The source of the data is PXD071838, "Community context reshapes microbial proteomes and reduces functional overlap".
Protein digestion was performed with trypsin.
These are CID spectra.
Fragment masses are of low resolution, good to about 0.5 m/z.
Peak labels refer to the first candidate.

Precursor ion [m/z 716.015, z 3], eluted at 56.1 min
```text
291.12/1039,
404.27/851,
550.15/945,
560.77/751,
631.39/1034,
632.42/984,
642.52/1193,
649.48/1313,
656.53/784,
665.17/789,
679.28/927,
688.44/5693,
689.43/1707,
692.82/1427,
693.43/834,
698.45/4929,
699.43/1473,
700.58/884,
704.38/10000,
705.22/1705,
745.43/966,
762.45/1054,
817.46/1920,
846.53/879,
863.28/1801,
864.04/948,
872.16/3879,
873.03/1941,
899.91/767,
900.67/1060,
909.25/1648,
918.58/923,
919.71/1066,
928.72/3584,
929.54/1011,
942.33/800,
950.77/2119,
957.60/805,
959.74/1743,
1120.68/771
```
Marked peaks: {"291.12": "y3 +GSK", "404.27": "y4 +I", "631.39": "y6 +NI", "688.44": "y7 +G", "817.46": "y8 +E", "918.58": "y9 +T", "1120.68": "y11 +SD", "560.77": "y11++", "642.52": "y12++ +Y", "692.82": "y13++ +T", "909.25": "y17++", "959.74": "y18++ +T", "550.15": "b5", "649.48": "b6 +V", "762.45": "b7 +L", "665.17": "b12++", "872.16": "b16++", "928.72": "b17++ +I", "899.91": "y17-H2O++", "745.43": "b7-NH3", "656.53": "b12-H2O++", "919.71": "b17-H2O++", "863.28": "b8 or b16-H2O++", "689.43": "y7 M+1"}
Interpretation: NNTGYVLTYSDTEGNIIGSK
How sure: 99%
Competing matches: nothing close
Source protein: Putative cell wall binding repeat-containing protein (SAMN02745229_04032, A0A1M6G673)
Location: 1245-1264
Species: Butyrivibrio fibrisolvens
Measured neutral mass: 2145.023 Da